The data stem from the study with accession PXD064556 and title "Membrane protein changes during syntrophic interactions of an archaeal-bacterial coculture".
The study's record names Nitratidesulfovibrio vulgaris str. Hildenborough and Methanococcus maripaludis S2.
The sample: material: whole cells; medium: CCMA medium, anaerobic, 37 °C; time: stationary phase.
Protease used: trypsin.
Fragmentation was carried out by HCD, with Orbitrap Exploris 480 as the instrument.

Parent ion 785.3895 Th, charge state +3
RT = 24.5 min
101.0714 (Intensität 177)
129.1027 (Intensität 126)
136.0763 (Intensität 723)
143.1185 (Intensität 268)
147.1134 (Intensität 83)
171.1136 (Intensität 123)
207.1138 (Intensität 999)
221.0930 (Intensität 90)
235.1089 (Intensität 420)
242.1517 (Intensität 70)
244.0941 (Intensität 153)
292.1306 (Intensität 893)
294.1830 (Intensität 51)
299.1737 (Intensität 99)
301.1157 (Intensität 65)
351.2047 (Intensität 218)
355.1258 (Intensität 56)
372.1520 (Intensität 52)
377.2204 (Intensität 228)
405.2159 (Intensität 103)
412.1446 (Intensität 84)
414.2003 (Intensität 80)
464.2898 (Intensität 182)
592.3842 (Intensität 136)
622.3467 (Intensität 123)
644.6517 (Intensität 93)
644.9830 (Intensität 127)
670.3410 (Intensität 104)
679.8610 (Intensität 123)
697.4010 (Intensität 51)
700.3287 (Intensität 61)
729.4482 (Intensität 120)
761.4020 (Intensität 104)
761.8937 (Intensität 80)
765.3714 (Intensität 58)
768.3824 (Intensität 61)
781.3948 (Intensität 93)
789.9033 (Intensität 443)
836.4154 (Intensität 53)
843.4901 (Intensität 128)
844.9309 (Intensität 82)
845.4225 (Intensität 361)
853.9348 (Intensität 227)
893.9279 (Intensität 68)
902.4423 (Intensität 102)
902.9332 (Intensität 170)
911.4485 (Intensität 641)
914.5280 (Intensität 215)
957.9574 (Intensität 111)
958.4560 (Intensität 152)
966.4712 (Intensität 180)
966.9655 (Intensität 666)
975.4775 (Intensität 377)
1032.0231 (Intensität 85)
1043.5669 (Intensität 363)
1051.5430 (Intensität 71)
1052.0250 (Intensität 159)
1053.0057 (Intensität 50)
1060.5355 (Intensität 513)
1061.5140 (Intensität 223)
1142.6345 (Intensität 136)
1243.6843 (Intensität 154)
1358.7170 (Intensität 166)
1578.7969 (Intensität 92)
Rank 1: AYGLQDQGYDTVEANHKLGFK
Chance of being right: 99%
Modified residues: none
Chemical formula: C105H156N28O34
Calculated monoisotopic mass: 2353.1339 Da
Error: +5.4 ppm
Intensity explained: 87%
Bonds covered: 18 of 20
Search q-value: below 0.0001
From protein: Riboflavin biosynthesis protein RibBA (ribAB, Q72CT4)
Residues: 308-328
Organism: Nitratidesulfovibrio vulgaris
Order not shown by the fragments: A1-Y2, G8-Y9
Matched peaks:
101.0714 imm(Q)
129.1027 y1-H2O
136.0763 imm(Y)
143.1185 internal GL-CO
147.1134 y1
171.1136 internal GL
207.1138 a2
221.0930 internal YG
235.1089 b2
242.1517 internal LQ
244.0941 internal QD
292.1306 b3
294.1830 y2
299.1737 internal GLQ
301.1157 internal DQG
351.2047 y3
372.1520 internal QDQ
377.2204 a4
405.2159 b4
414.2003 internal GLQD
464.2898 y4
592.3842 y5
622.3467 y11++
679.8610 y12++
729.4482 y6
781.3948 y14-NH3++
789.9033 y14++
843.4901 y7
844.9309 y15-H2O++
845.4225 y15-NH3++
853.9348 y15++
902.4423 y16-H2O++
902.9332 y16-NH3++
911.4485 y16++
914.5280 y8
966.4712 y17-H2O++
966.9655 y17-NH3++
975.4775 y17++
1032.0231 y18++
1043.5669 y9
1052.0250 y19-NH3++
1060.5355 y19++
1142.6345 y10
1243.6843 y11
1358.7170 y12
1578.7969 y14